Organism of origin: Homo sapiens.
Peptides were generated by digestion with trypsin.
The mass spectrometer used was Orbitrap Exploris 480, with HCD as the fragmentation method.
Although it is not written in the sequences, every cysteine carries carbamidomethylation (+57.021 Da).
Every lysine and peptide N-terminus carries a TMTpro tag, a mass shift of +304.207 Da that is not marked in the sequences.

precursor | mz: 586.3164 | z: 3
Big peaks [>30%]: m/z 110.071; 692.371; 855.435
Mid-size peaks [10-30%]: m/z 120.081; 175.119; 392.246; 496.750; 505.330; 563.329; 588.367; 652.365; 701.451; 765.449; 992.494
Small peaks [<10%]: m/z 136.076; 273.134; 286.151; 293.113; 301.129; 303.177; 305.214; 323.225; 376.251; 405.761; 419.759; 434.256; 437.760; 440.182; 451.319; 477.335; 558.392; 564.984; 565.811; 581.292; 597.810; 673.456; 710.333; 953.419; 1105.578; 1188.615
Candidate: SLM[Oxidation]LHYEFLQR, confident
Molecular formula: C74[13C]7H126N18[15N]2O21S
Calculated monoisotopic mass: 1755.9303 Da
Intensity explained: 85%
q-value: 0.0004
From protein: Complement component C8 beta chain (C8B, P07358)
Taxon: Homo sapiens
Order not fixed by the main ion series: F8-L9
Annotated peaks:
imm. H: 110.071
y6: 855.435
y5: 692.371
b2: 505.330
y7: 992.494
imm. F: 120.081
b3-CH4SO: 588.367
b4-CH4SO: 701.451
y1: 175.119
b3: 652.365
y4: 563.329
b4: 765.449
b1: 392.246
y7^2: 496.750
y8: 1105.578
intact tag: 305.214
y9-CH4SO: 1188.615
p-CH4SO^3: 564.984
imm. Y: 136.076
y2-NH3: 286.151
int HY-CO: 273.134
b7^2: 597.810
a2: 477.335
int HY: 301.129
y2: 303.177
int YE: 293.113
int YEF: 440.182